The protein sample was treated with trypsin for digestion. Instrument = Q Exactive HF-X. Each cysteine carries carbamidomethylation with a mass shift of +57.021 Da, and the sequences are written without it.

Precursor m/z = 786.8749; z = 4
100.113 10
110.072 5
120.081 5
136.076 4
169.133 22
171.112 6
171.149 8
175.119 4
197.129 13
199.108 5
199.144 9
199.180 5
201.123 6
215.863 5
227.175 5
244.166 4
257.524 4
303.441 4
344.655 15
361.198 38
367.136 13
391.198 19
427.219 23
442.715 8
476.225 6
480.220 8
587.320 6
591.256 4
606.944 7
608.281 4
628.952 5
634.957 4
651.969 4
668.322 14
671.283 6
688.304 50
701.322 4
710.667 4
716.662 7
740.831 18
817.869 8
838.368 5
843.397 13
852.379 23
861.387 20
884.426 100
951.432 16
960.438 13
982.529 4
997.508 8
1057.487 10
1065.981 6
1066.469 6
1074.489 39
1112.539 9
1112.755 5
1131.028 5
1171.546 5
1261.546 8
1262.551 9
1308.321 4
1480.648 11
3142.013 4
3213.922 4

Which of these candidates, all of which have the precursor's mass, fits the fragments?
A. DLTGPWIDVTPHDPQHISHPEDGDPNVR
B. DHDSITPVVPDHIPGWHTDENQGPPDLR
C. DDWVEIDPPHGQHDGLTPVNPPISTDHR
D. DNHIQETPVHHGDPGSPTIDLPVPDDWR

Select D (DNHIQETPVHHGDPGSPTIDLPVPDDWR).

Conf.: 99%
Explained peaks: [(175.119, "y1"), (361.198, "y2"), (476.225, "y3"), (591.256, "y4"), (688.304, "y5"), (344.655, "y5 2+"), (884.426, "y7"), (442.715, "y7 2+"), (997.508, "y8"), (1112.539, "y9"), (367.136, "b3"), (480.220, "b4"), (608.281, "b5"), (838.368, "b7"), (1171.546, "b10"), (1480.648, "b13"), (740.831, "b13 2+"), (817.869, "b15 2+"), (861.387, "b16 2+"), (606.944, "b17 3+"), (960.438, "b18 2+"), (1074.489, "b20 2+"), (716.662, "b20 3+"), (1131.028, "b21 2+"), (671.283, "y5-NH3"), (852.379, "b16-H2O 2+"), (951.432, "b18-H2O 2+"), (1065.981, "b20-NH3 2+"), (169.133, "internal PV-CO"), (171.112, "internal TP-CO"), (197.129, "internal PV"), (199.108, "internal TP"), (427.219, "internal ETPV"), (110.072, "imm. H")]